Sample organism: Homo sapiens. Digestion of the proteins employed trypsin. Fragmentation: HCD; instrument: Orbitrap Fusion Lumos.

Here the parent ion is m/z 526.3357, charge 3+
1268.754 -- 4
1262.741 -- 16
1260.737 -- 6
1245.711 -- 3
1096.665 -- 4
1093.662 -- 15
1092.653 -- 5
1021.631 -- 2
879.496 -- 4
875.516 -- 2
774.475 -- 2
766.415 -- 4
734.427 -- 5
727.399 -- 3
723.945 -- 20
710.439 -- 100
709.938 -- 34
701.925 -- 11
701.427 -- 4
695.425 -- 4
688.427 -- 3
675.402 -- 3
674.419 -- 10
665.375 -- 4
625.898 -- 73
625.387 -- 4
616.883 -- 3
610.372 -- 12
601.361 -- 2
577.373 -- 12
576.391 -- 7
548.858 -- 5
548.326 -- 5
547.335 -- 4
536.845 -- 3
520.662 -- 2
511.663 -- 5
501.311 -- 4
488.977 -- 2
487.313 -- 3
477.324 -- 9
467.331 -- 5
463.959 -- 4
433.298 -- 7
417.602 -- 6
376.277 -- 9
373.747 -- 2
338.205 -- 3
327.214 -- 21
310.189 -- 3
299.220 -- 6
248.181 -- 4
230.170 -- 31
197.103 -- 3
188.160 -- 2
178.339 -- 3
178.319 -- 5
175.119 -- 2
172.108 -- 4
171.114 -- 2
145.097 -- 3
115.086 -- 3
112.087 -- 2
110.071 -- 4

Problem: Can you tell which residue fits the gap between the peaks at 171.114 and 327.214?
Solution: The interval measures 156.100 and matches arginine (R), residue mass 156.101.

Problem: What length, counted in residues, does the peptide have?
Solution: 10 residues in total.

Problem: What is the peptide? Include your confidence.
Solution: IGRPGYK(tmt)VTK(tmt) (0.99)

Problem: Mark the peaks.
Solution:
y1: 376.277
y2: 477.324
y3: 576.391
y4 2+: 467.331
y5 2+: 548.858
y6 2+: 577.373
y7 2+: 625.898
y7 3+: 417.602
b2: 171.114
b3: 327.214
b7 2+: 501.311
b9 2+: 601.361
y7-H2O 2+: 616.883
y8-NH3 2+: 695.425
y9-NH3 2+: 723.945
b3-NH3: 310.189
a3: 299.220
precursor-NH3 3+: 520.662
internal PGYK(tmt): 675.402
internal PGYK(tmt)V: 774.475
internal PGYK(tmt)VT: 875.516
R-NH3 immonium: 112.087
cleaved tag: 230.170